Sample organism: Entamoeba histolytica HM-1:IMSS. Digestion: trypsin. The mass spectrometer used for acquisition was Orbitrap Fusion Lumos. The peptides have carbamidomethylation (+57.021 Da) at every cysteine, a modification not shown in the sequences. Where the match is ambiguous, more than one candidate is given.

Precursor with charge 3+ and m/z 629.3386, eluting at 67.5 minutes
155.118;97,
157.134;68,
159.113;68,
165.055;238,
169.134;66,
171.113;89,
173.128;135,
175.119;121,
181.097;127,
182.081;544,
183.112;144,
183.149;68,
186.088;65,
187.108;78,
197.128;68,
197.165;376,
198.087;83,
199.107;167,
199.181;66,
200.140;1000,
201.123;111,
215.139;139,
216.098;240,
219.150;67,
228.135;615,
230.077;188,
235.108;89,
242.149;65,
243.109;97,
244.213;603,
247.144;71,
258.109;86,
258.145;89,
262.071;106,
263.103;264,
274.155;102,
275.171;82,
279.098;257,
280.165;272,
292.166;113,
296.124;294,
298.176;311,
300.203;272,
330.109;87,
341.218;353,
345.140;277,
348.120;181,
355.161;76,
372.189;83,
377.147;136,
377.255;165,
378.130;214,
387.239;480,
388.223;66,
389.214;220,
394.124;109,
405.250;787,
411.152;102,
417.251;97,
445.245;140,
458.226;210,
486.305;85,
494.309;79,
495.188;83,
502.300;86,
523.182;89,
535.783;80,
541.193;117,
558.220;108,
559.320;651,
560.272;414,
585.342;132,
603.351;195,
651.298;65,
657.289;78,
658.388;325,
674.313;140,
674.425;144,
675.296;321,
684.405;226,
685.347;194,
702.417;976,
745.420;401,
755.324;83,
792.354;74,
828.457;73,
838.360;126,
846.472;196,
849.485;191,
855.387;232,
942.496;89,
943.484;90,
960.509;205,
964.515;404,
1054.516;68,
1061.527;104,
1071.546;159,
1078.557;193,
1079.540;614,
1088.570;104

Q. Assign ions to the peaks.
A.
| m/z | ion |
|---|---|
| 275.171 | y2 +QK |
| 389.214 | y3 +N |
| 502.300 | y4 +L |
| 559.320 | y5 +G |
| 280.165 | y5²⁺ |
| 658.388 | y6 +V |
| 745.420 | y7 +S |
| 846.472 | y8 +T |
| 960.509 | y9 +N |
| 1088.570 | y10 +Q |
| 228.135 | b2 +NL |
| 341.218 | b3 +I |
| 685.347 | b6 +SQE |
| 258.145 | y2-NH3 |
| 372.189 | y3-NH3 |
| 828.457 | y8-H2O |
| 942.496 | y9-H2O |
| 943.484 | y9-NH3 |
| 1071.546 | y10-NH3 |
| 535.783 | y10-H2O²⁺ |
| 200.140 | a2 |
| 345.140 | internal SQE |
| 458.226 | internal ISQE |

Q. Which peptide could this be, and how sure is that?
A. NLISQEIQNTSVGLNQK - very high

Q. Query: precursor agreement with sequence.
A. Calc. m/z 629.3374, error +1.8 ppm.

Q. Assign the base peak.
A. The ion a2 accounts for m/z 200.140: the first 2 residues (NL), charge 1+, minus CO.